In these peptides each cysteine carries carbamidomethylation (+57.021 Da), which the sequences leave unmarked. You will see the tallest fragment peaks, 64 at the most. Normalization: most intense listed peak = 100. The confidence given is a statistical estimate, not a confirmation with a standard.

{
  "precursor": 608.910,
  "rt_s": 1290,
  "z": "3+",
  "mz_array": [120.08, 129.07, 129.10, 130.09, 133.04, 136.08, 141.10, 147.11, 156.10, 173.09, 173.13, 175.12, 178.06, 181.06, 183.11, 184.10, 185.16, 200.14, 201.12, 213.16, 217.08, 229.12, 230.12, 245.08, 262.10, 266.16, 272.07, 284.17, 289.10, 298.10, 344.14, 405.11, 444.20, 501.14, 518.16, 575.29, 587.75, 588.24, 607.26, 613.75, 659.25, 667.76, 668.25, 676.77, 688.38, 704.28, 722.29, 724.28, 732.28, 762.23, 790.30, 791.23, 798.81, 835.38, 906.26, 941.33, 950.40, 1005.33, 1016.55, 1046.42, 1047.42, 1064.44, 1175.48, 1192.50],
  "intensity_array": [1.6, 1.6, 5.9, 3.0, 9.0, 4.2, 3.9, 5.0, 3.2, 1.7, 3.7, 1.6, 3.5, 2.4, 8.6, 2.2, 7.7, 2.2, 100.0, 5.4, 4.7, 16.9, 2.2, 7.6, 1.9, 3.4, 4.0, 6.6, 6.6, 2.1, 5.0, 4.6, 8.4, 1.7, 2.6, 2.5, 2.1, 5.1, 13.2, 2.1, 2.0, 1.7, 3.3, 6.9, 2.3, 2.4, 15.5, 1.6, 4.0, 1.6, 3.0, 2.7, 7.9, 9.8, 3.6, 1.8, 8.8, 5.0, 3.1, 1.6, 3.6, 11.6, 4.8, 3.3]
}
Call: DLDECQNDLDYCHK (confident)
Theoretical neutral mass: 1823.7091 Da; Intensity explained: 77%; Bond coverage: 12 of 13; Observed mass: 1823.708 Da
Peaks accounted for:
147.11,y1 +K
284.17,y2 +H
444.20,y3 +C
607.26,y4 +Y
722.29,y5 +D
835.38,y6 +L
950.40,y7 +D
1064.44,y8 +N
1192.50,y9 +Q
676.77,y10^2 +C
798.81,y12^2 +DE
229.12,b2 +DL
344.14,b3 +D
129.10,y1-H2O
130.09,y1-NH3
266.16,y2-H2O
704.28,y5-H2O
1047.42,y8-NH3
1175.48,y9-NH3
587.75,y9-H2O^2
588.24,y9-NH3^2
667.76,y10-H2O^2
668.25,y10-NH3^2
732.28,y11-H2O^2
790.30,y12-NH3^2
201.12,a2
217.08,internal-DE-CO
245.08,internal-DE
289.10,internal-CQ
298.10,internal-CH
405.11,internal-DEC
518.16,internal-CQND
133.04,imm. C(cam)
136.08,imm. Y

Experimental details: Digestion was done with trypsin. Tandem mass spectra were obtained by HCD.